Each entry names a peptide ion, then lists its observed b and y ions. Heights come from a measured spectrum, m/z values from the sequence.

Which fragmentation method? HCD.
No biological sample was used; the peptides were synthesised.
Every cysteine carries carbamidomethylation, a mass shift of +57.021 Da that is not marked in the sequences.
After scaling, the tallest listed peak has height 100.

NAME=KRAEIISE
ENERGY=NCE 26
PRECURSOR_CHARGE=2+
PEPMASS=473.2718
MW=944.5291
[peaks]
* mass 148.060 | int 24 | ann y1
* mass 235.092 | int 100 | ann y2
* mass 299.687 | int 6 | ann b5++
* mass 348.177 | int 5 | ann y3
* mass 356.229 | int 18 | ann b6++
* mass 399.745 | int 21 | ann b7++
* mass 485.283 | int 5 | ann b4
* mass 598.367 | int 36 | ann b5
* mass 711.451 | int 96 | ann b6
* mass 798.483 | int 17 | ann b7
//

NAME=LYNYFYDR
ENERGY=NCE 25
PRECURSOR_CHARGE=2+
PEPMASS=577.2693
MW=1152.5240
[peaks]
* mass 175.119 | int 7 | ann y1
* mass 277.155 | int 31 | ann b2
* mass 290.146 | int 4 | ann y2
* mass 391.198 | int 14 | ann b3
* mass 439.196 | int 2 | ann y6++
* mass 453.209 | int 12 | ann y3
* mass 520.727 | int 5 | ann y7++
* mass 554.261 | int 3 | ann b4
* mass 600.278 | int 32 | ann y4
* mass 701.329 | int 2 | ann b5
* mass 763.341 | int 29 | ann y5
* mass 877.384 | int 100 | ann y6
* mass 1040.447 | int 19 | ann y7
//

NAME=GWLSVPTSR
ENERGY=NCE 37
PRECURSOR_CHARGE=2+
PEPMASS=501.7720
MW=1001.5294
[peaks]
* mass 175.119 | int 21 | ann y1
* mass 230.629 | int 4 | ann y4++
* mass 244.108 | int 99 | ann b2
* mass 262.151 | int 3 | ann y2
* mass 357.192 | int 4 | ann b3
* mass 363.199 | int 2 | ann y3
* mass 444.224 | int 6 | ann b4
* mass 460.251 | int 80 | ann y4
* mass 559.320 | int 17 | ann y5
* mass 646.352 | int 100 | ann y6
* mass 759.436 | int 67 | ann y7
//

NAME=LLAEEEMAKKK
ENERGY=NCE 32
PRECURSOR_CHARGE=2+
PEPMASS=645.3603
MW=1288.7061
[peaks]
* mass 147.113 | int 30 | ann y1
* mass 227.175 | int 61 | ann b2
* mass 275.208 | int 32 | ann y2
* mass 298.213 | int 14 | ann b3
* mass 403.303 | int 8 | ann y3
* mass 427.255 | int 6 | ann b4
* mass 432.236 | int 3 | ann y7++
* mass 474.340 | int 7 | ann y4
* mass 496.758 | int 7 | ann y8++
* mass 532.276 | int 55 | ann y9++
* mass 588.818 | int 31 | ann y10++
* mass 605.380 | int 7 | ann y5
* mass 734.423 | int 10 | ann y6
* mass 816.381 | int 3 | ann b7
* mass 863.466 | int 17 | ann y7
* mass 887.418 | int 7 | ann b8
* mass 992.508 | int 26 | ann y8
* mass 1015.513 | int 11 | ann b9
* mass 1063.545 | int 100 | ann y9
* mass 1143.608 | int 7 | ann b10
* mass 1176.629 | int 5 | ann y10
//

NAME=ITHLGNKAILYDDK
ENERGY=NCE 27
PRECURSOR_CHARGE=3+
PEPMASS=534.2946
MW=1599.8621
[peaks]
* mass 147.113 | int 16 | ann y1
* mass 215.139 | int 18 | ann b2
* mass 262.140 | int 93 | ann y2
* mass 327.161 | int 2 | ann y5++
* mass 352.198 | int 36 | ann b3
* mass 377.167 | int 13 | ann y3
* mass 382.724 | int 13 | ann b7++
* mass 383.703 | int 6 | ann y6++
* mass 418.243 | int 47 | ann b8++
* mass 465.282 | int 16 | ann b4
* mass 474.785 | int 32 | ann b9++
* mass 483.269 | int 2 | ann y8++
* mass 522.303 | int 6 | ann b5
* mass 531.327 | int 16 | ann b10++
* mass 540.230 | int 51 | ann y4
* mass 568.801 | int 38 | ann y10++
* mass 625.343 | int 67 | ann y11++
* mass 636.346 | int 13 | ann b6
* mass 653.314 | int 90 | ann y5
* mass 670.372 | int 37 | ann b12++
* mass 693.872 | int 100 | ann y12++
* mass 727.886 | int 8 | ann b13++
* mass 744.396 | int 65 | ann y13++
* mass 764.441 | int 14 | ann b7
* mass 766.398 | int 77 | ann y6
* mass 835.478 | int 14 | ann b8
* mass 837.435 | int 39 | ann y7
* mass 948.562 | int 13 | ann b9
* mass 1061.647 | int 2 | ann b10
* mass 1136.595 | int 9 | ann y10
* mass 1249.679 | int 6 | ann y11
//

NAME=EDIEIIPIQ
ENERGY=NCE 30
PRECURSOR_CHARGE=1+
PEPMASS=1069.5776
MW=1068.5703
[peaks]
* mass 147.076 | int 29 | ann y1
* mass 245.077 | int 12 | ann b2
* mass 260.160 | int 14 | ann y2
* mass 357.213 | int 93 | ann y3
* mass 358.161 | int 42 | ann b3
* mass 470.297 | int 20 | ann y4
* mass 487.203 | int 100 | ann b4
* mass 600.288 | int 52 | ann b5
//

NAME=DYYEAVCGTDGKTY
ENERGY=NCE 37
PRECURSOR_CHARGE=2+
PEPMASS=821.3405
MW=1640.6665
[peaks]
* mass 182.081 | int 34 | ann y1
* mass 279.098 | int 100 | ann b2
* mass 283.129 | int 38 | ann y2
* mass 411.224 | int 15 | ann y3
* mass 442.161 | int 30 | ann b3
* mass 468.245 | int 23 | ann y4
* mass 571.203 | int 22 | ann b4
* mass 583.272 | int 9 | ann y5
* mass 642.241 | int 12 | ann b5
* mass 741.341 | int 14 | ann y7
* mass 901.372 | int 22 | ann y8
* mass 1000.440 | int 10 | ann y9
* mass 1071.478 | int 9 | ann y10
//